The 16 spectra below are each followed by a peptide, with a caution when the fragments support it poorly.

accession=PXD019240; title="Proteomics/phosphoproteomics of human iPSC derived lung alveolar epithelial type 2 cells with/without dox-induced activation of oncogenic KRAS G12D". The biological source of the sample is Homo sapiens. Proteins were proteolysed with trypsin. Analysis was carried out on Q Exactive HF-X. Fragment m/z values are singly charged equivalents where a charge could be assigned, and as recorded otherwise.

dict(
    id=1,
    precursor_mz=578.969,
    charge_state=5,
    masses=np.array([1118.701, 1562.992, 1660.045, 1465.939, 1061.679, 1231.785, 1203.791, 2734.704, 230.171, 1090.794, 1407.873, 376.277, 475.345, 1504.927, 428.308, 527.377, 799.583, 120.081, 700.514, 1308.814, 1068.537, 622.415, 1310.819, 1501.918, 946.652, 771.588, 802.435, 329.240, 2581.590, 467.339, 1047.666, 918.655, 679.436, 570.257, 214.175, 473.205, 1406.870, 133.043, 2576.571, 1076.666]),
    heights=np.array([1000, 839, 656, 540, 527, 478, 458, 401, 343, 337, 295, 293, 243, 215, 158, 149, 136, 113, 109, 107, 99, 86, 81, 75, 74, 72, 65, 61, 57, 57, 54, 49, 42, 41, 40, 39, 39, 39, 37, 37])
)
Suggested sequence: no peptide assigned

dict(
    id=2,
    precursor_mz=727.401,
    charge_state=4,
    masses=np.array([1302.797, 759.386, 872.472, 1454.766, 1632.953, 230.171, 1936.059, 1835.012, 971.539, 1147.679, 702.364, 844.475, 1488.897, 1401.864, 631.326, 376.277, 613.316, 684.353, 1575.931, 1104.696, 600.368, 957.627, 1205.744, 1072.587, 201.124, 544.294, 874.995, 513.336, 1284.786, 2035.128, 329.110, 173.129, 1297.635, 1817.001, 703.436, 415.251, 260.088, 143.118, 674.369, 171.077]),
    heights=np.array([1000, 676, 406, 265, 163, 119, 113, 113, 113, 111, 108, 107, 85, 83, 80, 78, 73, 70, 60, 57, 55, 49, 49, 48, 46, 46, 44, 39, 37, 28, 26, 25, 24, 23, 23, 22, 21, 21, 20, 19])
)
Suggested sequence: [TMT6plex]-GQESAGIVTSDGSSVPTFK[TMT6plex]SHK[TMT6plex] (very high)
Theoretical neutral mass: 2905.5754 Da
Bonds covered: 19 of 21
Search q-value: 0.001
Taxon: Homo sapiens
Residues the ladder does not order: G1-Q2, S10-D11
Identified fragments: 173.129 [internal VT-CO]; 201.124 [internal VT]; 230.171 [cleaved tag]; 260.088 [internal SDG]; 376.277 [y_1]; 415.251 [b_2]; 513.336 [y_2]; 544.294 [b_3]; 600.368 [y_3]; 613.316 [b_4-H2O]; 631.326 [b_4]; 674.369 [a_5]; 684.353 [b_5-H2O]; 702.364 [b_5]; 703.436 [internal PTFK[TMT6plex]]; 759.386 [b_6]; 844.475 [a_7]; 872.472 [b_7]; 957.627 [y_4]; 971.539 [b_8]; 1072.587 [b_9]; 1104.696 [y_5]; 1205.744 [y_6]; 1284.786 [y_7-H2O]; 1302.797 [y_7]; 1401.864 [y_8]; 1488.897 [y_9]; 1575.931 [y_10]; 1632.953 [y_11]; 1817.001 [y_13-H2O]; 1835.012 [y_13]; 1936.059 [y_14]; 2035.128 [y_15]

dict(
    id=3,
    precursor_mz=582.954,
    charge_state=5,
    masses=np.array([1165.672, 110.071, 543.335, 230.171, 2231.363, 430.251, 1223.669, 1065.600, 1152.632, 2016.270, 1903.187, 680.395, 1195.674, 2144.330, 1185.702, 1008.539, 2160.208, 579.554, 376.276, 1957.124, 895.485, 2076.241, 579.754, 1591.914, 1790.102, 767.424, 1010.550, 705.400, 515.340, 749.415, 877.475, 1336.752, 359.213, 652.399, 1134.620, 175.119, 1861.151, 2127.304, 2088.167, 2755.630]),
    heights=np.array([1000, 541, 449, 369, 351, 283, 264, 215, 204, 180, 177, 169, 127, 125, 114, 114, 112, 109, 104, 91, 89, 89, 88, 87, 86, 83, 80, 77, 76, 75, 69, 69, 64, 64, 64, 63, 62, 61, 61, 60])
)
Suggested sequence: [TMT6plex]-EAIHSQLLEK[TMT6plex]QK[TMT6plex]IAEEK[TMT6plex] (very high)
Theoretical neutral mass: 2909.7361 Da
Bonds covered: 11 of 16
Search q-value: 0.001
Taxon: Homo sapiens
Residues the ladder does not order: E9-K10, Q11-I13, A14-E16
Identified fragments: 110.071 [immonium H]; 230.171 [cleaved tag]; 359.213 [b_1]; 376.276 [y_1]; 430.251 [b_2]; 515.340 [a_3]; 543.335 [b_3]; 579.554 [prec-NH3 5+]; 579.754 [prec-NH3 5+ isotope]; 652.399 [y_7 2+]; 680.395 [b_4]; 705.400 [y_4]; 749.415 [b_5-H2O]; 767.424 [b_5]; 877.475 [b_6-H2O]; 895.485 [b_6]; 1790.102 [y_9]; 1903.187 [y_10]; 2016.270 [y_11]; 2076.241 [b_12-NH3]; 2127.304 [y_12-NH3]; 2144.330 [y_12]; 2231.363 [y_13]

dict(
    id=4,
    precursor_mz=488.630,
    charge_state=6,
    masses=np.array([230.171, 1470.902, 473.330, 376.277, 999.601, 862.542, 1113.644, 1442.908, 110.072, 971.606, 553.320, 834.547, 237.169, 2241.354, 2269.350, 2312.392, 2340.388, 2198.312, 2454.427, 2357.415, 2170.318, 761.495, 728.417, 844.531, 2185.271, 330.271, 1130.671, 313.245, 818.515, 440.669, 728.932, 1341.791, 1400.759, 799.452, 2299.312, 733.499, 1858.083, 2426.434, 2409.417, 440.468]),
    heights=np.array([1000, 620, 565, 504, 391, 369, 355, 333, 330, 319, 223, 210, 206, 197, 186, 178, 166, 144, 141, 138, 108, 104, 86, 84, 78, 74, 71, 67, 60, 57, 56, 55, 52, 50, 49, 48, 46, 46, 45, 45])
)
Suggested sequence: [TMT6plex]-K[TMT6plex]SSTHNK[TMT6plex]PSEGK[TMT6plex]AANPK[TMT6plex] (very high)
Theoretical neutral mass: 2925.7374 Da
Bonds covered: 10 of 16
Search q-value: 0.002
Taxon: Homo sapiens
Residues the ladder does not order: K1-S3, P8-K12
Identified fragments: 110.072 [immonium H]; 230.171 [cleaved tag]; 237.169 [y_2 2+]; 376.277 [y_1]; 473.330 [y_2]; 728.417 [internal PSEGK[TMT6plex]]; 728.932 [y_10 2+]; 733.499 [a_3]; 761.495 [b_3]; 799.452 [internal PSEGK[TMT6plex]A]; 834.547 [a_4]; 844.531 [b_4-H2O]; 862.542 [b_4]; 971.606 [a_5]; 999.601 [b_5]; 1113.644 [b_6]; 1341.791 [y_9-H2O]; 1442.908 [a_7]; 1470.902 [b_7]; 2170.318 [a_12]; 2198.312 [b_12]; 2241.354 [a_13]; 2269.350 [b_13]; 2312.392 [a_14]; 2340.388 [b_14]; 2426.434 [a_15]; 2454.427 [b_15]

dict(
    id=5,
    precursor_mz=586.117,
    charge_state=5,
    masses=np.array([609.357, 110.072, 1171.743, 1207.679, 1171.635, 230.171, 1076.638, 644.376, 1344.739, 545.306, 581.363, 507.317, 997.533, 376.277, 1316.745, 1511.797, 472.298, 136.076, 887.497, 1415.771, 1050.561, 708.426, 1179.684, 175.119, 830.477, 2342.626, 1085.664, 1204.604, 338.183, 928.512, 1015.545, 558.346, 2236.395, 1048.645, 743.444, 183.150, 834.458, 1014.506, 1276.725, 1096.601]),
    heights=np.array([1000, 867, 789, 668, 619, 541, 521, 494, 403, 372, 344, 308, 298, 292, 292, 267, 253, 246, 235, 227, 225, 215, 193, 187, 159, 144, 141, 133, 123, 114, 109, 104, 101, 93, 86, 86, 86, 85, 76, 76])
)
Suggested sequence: [TMT6plex]-TSEATK[TMT6plex]MHAPPINMESVHMK[TMT6plex] (very high)
Theoretical neutral mass: 2925.5483 Da
Bonds covered: 10 of 19
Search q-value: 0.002
Taxon: Homo sapiens
Residues the ladder does not order: T1-K6, P10-I12, N13-E15
Identified fragments: 110.072 [immonium H]; 230.171 [cleaved tag]; 376.277 [y_1]; 507.317 [y_2]; 644.376 [y_3]; 743.444 [y_4]; 830.477 [y_5]; 1048.645 [a_6]; 1076.638 [b_6]; 1179.684 [a_7]; 1204.604 [y_8]; 1207.679 [b_7]; 1316.745 [a_8]; 1344.739 [b_8]; 1415.771 [b_9]; 1511.797 [y_11]

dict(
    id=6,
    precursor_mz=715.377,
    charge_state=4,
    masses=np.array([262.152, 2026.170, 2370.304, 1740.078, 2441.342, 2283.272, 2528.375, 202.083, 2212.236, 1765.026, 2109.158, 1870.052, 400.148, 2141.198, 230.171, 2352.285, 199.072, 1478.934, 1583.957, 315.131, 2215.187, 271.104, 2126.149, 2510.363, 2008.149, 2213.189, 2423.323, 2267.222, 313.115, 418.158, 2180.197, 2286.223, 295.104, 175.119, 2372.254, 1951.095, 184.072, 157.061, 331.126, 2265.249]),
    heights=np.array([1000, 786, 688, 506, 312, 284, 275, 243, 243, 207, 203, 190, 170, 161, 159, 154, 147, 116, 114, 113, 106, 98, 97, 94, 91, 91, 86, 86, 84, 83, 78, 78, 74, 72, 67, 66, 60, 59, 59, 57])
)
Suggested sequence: [TMT6plex]-LMEQGTK[TMT6plex]IRTTASTNM[Oxidation]NASSSR (very low) or [TMT6plex]-LM[Oxidation]EQGTK[TMT6plex]IRTTASTNMNASSSR (very low)
Identified fragments (first sequence): 175.119 [y_1]; 230.171 [cleaved tag]; 262.152 [y_2]; 2352.285 [b_17]; 2423.323 [b_18]

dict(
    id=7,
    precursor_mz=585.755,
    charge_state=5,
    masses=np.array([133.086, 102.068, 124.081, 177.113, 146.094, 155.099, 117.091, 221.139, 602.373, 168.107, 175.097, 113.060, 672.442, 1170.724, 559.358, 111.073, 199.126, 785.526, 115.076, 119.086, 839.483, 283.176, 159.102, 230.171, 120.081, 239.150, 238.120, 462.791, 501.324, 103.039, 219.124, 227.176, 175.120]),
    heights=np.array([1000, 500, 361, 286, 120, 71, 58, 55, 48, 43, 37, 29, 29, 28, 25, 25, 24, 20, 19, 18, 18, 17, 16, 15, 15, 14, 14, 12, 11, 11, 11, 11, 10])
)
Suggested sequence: not identified

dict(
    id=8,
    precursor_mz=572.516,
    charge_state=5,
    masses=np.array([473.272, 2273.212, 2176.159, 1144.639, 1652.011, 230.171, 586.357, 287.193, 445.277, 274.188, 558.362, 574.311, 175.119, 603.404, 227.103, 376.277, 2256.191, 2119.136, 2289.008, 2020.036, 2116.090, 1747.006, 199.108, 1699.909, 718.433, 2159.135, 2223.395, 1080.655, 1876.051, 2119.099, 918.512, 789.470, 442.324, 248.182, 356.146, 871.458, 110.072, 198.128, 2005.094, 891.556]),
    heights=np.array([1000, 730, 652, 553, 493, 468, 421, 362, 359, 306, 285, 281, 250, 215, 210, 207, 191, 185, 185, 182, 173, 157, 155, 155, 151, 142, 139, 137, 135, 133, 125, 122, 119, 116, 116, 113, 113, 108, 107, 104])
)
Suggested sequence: [TMT6plex]-GWIPGNEENK[TMT6plex]QK[TMT6plex]TDVHYR (very high)
Theoretical neutral mass: 2857.5444 Da
Bonds covered: 10 of 17
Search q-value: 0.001
Taxon: Homo sapiens
Residues the ladder does not order: N9-D14, V15-Y17
Identified fragments: 110.072 [immonium H]; 175.119 [y_1]; 230.171 [cleaved tag]; 287.193 [b_1]; 445.277 [a_2]; 473.272 [b_2]; 558.362 [a_3]; 574.311 [y_4]; 586.357 [b_3]; 1747.006 [y_10]; 1876.051 [y_11]; 2005.094 [y_12]; 2119.136 [y_13]; 2159.135 [y_14-NH3]; 2176.159 [y_14]; 2256.191 [y_15-NH3]; 2273.212 [y_15]

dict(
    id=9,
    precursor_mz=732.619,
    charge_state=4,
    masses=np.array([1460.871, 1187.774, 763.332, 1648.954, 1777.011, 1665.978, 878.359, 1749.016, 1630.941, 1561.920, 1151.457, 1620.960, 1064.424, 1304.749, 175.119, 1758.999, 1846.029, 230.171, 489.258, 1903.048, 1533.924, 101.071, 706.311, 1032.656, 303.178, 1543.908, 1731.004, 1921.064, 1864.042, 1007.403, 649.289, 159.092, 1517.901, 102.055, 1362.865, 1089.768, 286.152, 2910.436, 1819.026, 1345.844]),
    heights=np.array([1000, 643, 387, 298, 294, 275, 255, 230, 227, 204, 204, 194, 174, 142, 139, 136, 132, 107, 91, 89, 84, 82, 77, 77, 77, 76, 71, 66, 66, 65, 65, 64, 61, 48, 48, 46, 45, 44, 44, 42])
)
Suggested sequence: [TMT6plex]-K[TMT6plex]QK[TMT6plex]DGTDTSQSGEDGGC[Carbamidomethyl]WQR (very high)
Theoretical neutral mass: 2926.4448 Da
Bonds covered: 15 of 19
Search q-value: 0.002
Taxon: Homo sapiens
Residues the ladder does not order: K1-D4, G5-T6
Identified fragments: 101.071 [immonium Q]; 102.055 [immonium E]; 159.092 [immonium W]; 175.119 [y_1]; 230.171 [cleaved tag]; 286.152 [y_2-NH3]; 303.178 [y_2]; 489.258 [y_3]; 649.289 [y_4]; 706.311 [y_5]; 763.332 [y_6]; 878.359 [y_7]; 1007.403 [y_8]; 1064.424 [y_9]; 1151.457 [y_10]; 1187.774 [b_4]; 1345.844 [b_6]; 1460.871 [b_7]; 1533.924 [a_8]; 1543.908 [b_8-H2O]; 1561.920 [b_8]; 1620.960 [a_9]; 1630.941 [b_9-H2O]; 1648.954 [b_9]; 1749.016 [a_10]; 1758.999 [b_10-H2O]; 1777.011 [b_10]; 1846.029 [b_11-H2O]; 1864.042 [b_11]; 1903.048 [b_12-H2O]; 1921.064 [b_12]

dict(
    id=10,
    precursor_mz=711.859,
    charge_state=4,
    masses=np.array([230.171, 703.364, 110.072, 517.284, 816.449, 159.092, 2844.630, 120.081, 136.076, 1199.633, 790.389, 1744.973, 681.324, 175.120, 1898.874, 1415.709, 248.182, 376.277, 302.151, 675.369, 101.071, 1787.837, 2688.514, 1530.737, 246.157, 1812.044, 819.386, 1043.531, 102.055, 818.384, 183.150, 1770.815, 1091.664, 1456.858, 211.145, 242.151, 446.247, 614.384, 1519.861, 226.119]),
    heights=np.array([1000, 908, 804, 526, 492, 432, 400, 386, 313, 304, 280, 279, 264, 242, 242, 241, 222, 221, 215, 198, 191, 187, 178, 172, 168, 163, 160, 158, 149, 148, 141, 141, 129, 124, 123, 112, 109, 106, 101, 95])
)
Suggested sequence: not identified

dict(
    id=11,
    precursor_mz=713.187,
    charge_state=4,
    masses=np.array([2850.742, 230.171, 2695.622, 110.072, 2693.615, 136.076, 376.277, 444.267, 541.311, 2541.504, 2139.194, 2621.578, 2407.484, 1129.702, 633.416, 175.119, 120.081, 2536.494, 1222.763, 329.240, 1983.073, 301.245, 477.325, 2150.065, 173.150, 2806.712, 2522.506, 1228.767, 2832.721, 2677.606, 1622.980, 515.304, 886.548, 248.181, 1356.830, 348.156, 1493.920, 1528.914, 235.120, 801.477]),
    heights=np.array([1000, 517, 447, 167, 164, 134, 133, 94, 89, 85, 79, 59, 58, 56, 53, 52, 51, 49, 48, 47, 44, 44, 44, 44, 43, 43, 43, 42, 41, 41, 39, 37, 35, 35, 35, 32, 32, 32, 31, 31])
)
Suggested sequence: [TMT6plex]-VDAVASK[TMT6plex]VQTAVTMK[TMT6plex]GVTK[TMT6plex] (very high)
Theoretical neutral mass: 2848.7231 Da
Bonds covered: 11 of 18
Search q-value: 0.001
Taxon: Homo sapiens
Residues the ladder does not order: V4-K7, T10-A11, T13-K15, G16-V17
Identified fragments: 230.171 [cleaved tag]; 301.245 [a_1]; 329.240 [b_1]; 376.277 [y_1]; 444.267 [b_2]; 477.325 [y_2]; 515.304 [b_3]; 633.416 [y_4]; 1129.702 [b_7]; 1222.763 [y_7]; 1228.767 [b_8]; 1356.830 [b_9]; 1493.920 [y_10]; 1528.914 [b_11]

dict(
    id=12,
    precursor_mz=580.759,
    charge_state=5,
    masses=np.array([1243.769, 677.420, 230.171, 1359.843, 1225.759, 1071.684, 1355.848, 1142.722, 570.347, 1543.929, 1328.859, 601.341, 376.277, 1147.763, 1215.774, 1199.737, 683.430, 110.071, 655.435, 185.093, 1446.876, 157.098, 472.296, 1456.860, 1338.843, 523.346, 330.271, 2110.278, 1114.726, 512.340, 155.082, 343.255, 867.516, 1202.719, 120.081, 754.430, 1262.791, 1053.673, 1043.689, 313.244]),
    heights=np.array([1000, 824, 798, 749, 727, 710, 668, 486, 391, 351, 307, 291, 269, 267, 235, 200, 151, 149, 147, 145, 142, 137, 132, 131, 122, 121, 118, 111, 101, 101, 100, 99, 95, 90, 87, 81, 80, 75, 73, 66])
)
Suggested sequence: [TMT6plex]-LEELK[TMT6plex]ATLPSPDK[TMT6plex]LPGFK[TMT6plex] (very high)
Theoretical neutral mass: 2898.7606 Da
Bonds covered: 15 of 17
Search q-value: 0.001
Taxon: Homo sapiens
Residues the ladder does not order: L4-K5, P15-G16
Identified fragments: 120.081 [immonium F]; 155.082 [internal PG]; 157.098 [internal PS-CO]; 185.093 [internal PS]; 230.171 [cleaved tag]; 343.255 [b_1]; 376.277 [y_1]; 472.296 [b_2]; 523.346 [y_2]; 570.347 [internal PDK[TMT6plex]]; 601.341 [b_3]; 677.420 [y_4]; 683.430 [internal PDK[TMT6plex]L]; 754.430 [internal PSPDK[TMT6plex]]; 867.516 [internal PSPDK[TMT6plex]L]; 1043.689 [a_5]; 1053.673 [b_5-H2O]; 1071.684 [b_5]; 1114.726 [a_6]; 1142.722 [b_6]; 1147.763 [y_6]; 1215.774 [a_7]; 1225.759 [b_7-H2O]; 1243.769 [b_7]; 1262.791 [y_7]; 1338.843 [b_8-H2O]; 1359.843 [y_8]; 1446.876 [y_9]; 1543.929 [y_10]; 2110.278 [b_13]

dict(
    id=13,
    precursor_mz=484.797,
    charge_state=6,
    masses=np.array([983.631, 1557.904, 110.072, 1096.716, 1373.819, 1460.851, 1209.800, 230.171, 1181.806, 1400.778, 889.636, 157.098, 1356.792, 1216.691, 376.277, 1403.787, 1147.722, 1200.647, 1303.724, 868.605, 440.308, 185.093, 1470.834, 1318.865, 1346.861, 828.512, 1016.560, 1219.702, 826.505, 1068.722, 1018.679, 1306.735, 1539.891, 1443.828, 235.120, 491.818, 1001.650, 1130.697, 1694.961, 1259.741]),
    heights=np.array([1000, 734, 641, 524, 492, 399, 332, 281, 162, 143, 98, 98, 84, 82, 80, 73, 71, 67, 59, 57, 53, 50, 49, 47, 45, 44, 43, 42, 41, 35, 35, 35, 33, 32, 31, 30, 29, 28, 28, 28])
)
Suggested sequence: no peptide assigned

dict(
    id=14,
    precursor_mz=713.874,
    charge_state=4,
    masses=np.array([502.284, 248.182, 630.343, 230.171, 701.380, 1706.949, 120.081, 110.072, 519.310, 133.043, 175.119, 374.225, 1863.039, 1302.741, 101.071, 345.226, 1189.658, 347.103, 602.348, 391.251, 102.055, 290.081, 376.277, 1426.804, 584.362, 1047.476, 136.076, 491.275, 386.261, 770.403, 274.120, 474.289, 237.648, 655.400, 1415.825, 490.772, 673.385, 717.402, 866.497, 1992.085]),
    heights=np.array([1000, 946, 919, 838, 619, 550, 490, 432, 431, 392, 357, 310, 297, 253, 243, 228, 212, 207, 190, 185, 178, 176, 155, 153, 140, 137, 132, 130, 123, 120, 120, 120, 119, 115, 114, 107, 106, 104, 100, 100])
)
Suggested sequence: no peptide assigned

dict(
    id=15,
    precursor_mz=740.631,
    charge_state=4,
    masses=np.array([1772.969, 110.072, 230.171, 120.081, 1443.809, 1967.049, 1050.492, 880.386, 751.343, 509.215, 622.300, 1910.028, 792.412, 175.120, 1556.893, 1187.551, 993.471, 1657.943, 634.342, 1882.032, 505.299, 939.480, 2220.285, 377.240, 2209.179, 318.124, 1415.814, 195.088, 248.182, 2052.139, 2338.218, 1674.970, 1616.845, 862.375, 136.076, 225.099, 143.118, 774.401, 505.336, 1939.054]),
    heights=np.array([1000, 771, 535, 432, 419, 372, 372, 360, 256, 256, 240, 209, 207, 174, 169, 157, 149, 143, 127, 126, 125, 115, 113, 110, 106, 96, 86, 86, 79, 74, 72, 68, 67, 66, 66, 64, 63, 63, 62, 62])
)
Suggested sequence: [TMT6plex]-FQETGFFK[TMT6plex]LTDHGLEEISSC[Carbamidomethyl]R (very high)
Theoretical neutral mass: 2958.4951 Da
Bonds covered: 16 of 20
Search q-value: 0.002
Taxon: Homo sapiens
Residues the ladder does not order: T4-G5, F7-K8, S18-C20
Identified fragments: 110.072 [immonium H]; 120.081 [immonium F]; 175.120 [y_1]; 195.088 [internal HG]; 230.171 [cleaved tag]; 318.124 [y_2-NH3]; 377.240 [b_1]; 505.299 [b_2]; 505.336 [internal FK[TMT6plex]]; 509.215 [y_4]; 622.300 [y_5]; 634.342 [b_3]; 751.343 [y_6]; 774.401 [b_5-H2O]; 792.412 [b_5]; 862.375 [y_7-H2O]; 880.386 [y_7]; 939.480 [b_6]; 993.471 [y_8]; 1050.492 [y_9]; 1187.551 [y_10]; 1415.814 [a_8]; 1443.809 [b_8]; 1556.893 [b_9]; 1657.943 [b_10]; 1772.969 [b_11]; 1882.032 [a_12]; 1910.028 [b_12]; 1939.054 [a_13]; 1967.049 [b_13]; 2209.179 [b_15]; 2338.218 [b_16]

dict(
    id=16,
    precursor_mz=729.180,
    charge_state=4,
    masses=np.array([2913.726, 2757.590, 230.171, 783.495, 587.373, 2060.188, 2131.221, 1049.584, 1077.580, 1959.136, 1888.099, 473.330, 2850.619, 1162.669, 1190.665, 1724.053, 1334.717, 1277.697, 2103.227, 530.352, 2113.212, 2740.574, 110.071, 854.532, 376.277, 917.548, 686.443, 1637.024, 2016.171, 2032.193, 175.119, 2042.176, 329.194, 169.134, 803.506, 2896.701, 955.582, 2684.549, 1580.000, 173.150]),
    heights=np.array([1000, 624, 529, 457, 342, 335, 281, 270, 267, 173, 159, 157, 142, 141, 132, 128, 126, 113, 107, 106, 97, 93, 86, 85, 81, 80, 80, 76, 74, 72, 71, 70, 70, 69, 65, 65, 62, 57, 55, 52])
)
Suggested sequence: [TMT6plex]-SK[TMT6plex]ENC[Carbamidomethyl]ISGPVK[TMT6plex]ATAPVGGPK[TMT6plex] (very high)
Theoretical neutral mass: 2912.6929 Da
Bonds covered: 15 of 19
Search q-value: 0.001
Taxon: Homo sapiens
Residues the ladder does not order: S1-E3, P9-K11
Identified fragments: 230.171 [cleaved tag]; 376.277 [y_1]; 473.330 [y_2]; 530.352 [y_3]; 587.373 [y_4]; 686.443 [y_5]; 783.495 [y_6]; 803.506 [b_3]; 854.532 [y_7]; 917.548 [b_4]; 955.582 [y_8]; 1049.584 [a_5]; 1077.580 [b_5]; 1162.669 [a_6]; 1190.665 [b_6]; 1277.697 [b_7]; 1334.717 [b_8]; 1580.000 [y_12]; 1637.024 [y_13]; 1724.053 [y_14]; 1888.099 [b_11]; 1959.136 [b_12]; 2032.193 [a_13]; 2042.176 [b_13-H2O]; 2060.188 [b_13]; 2103.227 [a_14]; 2113.212 [b_14-H2O]; 2131.221 [b_14]; 2913.726 [prec]